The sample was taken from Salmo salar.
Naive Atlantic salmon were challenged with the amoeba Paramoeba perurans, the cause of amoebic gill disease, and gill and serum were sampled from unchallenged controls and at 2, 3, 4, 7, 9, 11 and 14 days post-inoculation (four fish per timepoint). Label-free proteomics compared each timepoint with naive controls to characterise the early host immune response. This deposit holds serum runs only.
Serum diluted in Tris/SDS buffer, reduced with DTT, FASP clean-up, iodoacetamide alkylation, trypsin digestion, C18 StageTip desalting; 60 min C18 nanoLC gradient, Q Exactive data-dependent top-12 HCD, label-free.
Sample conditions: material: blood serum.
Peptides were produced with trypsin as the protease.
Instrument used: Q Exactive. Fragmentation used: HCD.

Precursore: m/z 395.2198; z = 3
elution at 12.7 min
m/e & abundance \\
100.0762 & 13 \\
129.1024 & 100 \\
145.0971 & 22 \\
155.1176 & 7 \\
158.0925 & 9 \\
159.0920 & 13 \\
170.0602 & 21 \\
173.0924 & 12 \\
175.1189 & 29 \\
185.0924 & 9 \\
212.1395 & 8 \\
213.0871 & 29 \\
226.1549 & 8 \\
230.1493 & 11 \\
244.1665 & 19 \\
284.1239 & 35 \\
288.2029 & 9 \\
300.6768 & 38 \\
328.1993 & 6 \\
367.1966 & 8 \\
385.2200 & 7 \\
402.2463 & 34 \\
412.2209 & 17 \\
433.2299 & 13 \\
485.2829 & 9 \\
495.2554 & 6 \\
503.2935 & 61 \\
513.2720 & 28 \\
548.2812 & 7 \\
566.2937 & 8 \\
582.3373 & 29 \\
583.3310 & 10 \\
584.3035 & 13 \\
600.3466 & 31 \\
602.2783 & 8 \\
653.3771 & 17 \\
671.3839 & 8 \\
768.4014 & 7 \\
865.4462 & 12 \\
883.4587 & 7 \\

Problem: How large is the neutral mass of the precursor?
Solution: Neutral mass = 3 × (m/z − 1.00728) = 1182.638 Da.

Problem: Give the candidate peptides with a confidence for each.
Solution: ATKPDAPTNLR
Confidence: firm

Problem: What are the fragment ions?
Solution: y1 (175.1189) | y2 (288.2029) | y3 (402.2463) | y4 (503.2935) | y5 (600.3466) | y5++ (300.6768) | y6 (671.3839) | y8 (883.4587) | b2 (173.0924) | b5 (513.2720) | b6 (584.3035) | y1-NH3 (158.0925) | y3-NH3 (385.2200) | y4-H2O (485.2829) | y5-H2O (582.3373) | y6-H2O (653.3771) | y7-H2O (768.4014) | y8-H2O (865.4462) | y8-H2O++ (433.2299) | b5-H2O (495.2554) | b6-H2O (566.2937) | a2 (145.0971) | PD-CO internal (185.0924) | TK-H2O internal (212.1395) | PD internal (213.0871) | KP internal (226.1549) | TK internal (230.1493) | PDA internal (284.1239) | KPDA internal (412.2209)

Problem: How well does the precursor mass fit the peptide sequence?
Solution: Calculated m/z: 395.2192; error: +1.6 ppm.

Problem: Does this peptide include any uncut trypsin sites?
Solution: There are none.

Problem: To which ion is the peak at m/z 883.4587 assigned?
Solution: For m/z 883.4587, the assignment is y8: the last 8 residues (PDAPTNLR), charge 1+.

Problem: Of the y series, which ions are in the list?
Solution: y1, y2, y3, y4, y5, y6 and y8.